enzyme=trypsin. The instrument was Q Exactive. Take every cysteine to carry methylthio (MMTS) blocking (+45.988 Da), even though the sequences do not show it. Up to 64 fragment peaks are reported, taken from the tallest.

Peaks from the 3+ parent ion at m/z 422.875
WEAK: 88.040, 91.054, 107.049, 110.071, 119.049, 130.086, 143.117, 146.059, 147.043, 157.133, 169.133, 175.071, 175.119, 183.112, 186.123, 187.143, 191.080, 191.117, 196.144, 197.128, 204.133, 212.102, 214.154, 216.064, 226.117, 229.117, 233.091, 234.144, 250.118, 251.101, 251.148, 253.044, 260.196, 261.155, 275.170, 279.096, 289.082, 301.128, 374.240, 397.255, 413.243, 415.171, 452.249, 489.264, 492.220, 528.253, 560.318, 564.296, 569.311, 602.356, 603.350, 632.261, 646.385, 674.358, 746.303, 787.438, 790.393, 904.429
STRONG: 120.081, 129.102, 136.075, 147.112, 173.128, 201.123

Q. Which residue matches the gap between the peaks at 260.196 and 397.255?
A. The separation is 137.059, consistent with histidine (H) at residue mass 137.059.

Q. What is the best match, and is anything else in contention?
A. NYDSLNYHLK (0.99)

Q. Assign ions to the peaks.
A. D immonium at 88.040, H immonium at 110.071, y1-H2O at 129.102, y1-NH3 at 130.086, Y immonium at 136.075, y1 at 147.112, a2 at 250.118, y2 at 260.196, y3 at 397.255, int. NYH at 415.171, int. LNYH at 528.253, y4 at 560.318, y5 at 674.358, y6 at 787.438

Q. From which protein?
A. Nucleoporin NUP170 (NUP170, P38181), residues 1020 to 1029.

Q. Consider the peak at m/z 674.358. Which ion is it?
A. m/z 674.358 is y5: the last 5 residues (NYHLK), charge 1+.